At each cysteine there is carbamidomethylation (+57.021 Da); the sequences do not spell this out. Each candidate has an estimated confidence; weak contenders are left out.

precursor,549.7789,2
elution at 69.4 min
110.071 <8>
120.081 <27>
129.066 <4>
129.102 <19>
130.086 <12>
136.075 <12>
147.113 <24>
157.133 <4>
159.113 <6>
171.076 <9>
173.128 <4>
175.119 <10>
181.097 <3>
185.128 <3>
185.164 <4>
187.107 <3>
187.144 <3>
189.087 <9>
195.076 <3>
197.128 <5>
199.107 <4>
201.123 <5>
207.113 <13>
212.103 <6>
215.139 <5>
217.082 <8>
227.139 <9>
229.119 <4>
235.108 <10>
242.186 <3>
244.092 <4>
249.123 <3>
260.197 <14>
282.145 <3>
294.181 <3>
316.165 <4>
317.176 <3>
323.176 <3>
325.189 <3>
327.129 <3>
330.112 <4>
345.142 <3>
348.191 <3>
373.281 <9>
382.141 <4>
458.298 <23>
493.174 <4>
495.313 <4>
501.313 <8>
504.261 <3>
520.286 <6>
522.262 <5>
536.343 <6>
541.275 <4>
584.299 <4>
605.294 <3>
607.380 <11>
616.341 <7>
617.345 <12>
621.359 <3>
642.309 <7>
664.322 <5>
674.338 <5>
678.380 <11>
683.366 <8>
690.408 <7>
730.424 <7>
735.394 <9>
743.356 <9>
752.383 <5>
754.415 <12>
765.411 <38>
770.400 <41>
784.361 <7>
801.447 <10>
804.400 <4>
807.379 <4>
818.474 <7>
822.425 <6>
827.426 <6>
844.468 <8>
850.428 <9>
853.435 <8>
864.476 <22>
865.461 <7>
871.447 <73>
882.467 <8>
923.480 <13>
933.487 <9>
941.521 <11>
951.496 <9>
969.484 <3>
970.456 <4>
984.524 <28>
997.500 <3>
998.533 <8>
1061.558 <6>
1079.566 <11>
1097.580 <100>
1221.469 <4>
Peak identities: y1 = 147.113, y1-H2O = 129.102, y2 = 260.197, y6 = 754.415, imm. Y = 136.075, y1-NH3 = 130.086, y5 = 607.380, y3 = 373.281, a2 = 189.087, b2 = 217.082, y7 = 882.467, y7-CH4SO = 818.474, y4 = 536.343, b3 = 345.142, b3-H2O = 327.129, y2-H2O = 242.186, y8 = 997.500
Peptide call: TDQM[+15.9949]AYLLK 0.99
PTMs: oxidation on M4; Calculated mass: 1097.5427 Da; Precursor mass error: +0.5 ppm; Explained intensity: 17%; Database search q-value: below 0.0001; Neutral mass: 1097.543 Da
Further peaks fit a co-eluting peptide: FSVSGYPTLK/2 at m/z 549.80, with b2 = 235.108, y4 = 458.298, y5 = 621.359, y6 = 678.380, y7 = 765.411, y8 = 864.476

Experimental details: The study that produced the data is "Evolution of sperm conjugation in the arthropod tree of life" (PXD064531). Cleaved with trypsin. Spectrometer: Orbitrap Fusion Lumos.